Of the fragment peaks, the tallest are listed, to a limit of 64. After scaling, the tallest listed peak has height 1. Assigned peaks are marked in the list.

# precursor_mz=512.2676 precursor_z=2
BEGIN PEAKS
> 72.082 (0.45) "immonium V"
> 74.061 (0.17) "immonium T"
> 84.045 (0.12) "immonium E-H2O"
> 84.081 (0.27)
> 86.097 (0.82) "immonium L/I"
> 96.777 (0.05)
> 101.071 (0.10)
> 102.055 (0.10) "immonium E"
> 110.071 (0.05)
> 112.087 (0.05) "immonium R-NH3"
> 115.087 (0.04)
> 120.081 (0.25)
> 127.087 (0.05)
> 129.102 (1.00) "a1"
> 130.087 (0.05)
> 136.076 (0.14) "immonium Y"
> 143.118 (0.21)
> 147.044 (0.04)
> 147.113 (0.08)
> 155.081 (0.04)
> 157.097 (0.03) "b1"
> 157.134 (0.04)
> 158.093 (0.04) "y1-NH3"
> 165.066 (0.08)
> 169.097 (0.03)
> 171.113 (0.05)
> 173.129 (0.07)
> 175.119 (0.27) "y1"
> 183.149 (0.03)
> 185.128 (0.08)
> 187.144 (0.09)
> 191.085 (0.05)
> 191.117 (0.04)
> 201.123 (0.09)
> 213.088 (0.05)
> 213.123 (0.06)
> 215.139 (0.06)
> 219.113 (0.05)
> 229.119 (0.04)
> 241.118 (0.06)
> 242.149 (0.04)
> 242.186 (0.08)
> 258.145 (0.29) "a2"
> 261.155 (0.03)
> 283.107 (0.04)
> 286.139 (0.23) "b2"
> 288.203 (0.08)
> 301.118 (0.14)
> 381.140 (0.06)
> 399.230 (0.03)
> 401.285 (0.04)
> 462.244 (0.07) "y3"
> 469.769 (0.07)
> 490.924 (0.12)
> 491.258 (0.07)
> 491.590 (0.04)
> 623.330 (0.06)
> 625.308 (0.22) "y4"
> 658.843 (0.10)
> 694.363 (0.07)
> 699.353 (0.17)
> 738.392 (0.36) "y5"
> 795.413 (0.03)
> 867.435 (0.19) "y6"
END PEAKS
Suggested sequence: (cam)-VEIYTWR [0.85]
PTMs: carbamidomethylation on the N-terminus | Theoretical neutral mass: 1022.5185 Da | Precursor error: +2.1 ppm | Cleavages seen: 5 of 6 | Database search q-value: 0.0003 | Measured neutral mass: 1022.521 Da

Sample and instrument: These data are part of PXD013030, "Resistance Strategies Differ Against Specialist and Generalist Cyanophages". Sample conditions: organism: Synechococcus; treatment: cyanophage infection. Digested with trypsin. The spectra come from Q Exactive, and fragmentation was by HCD.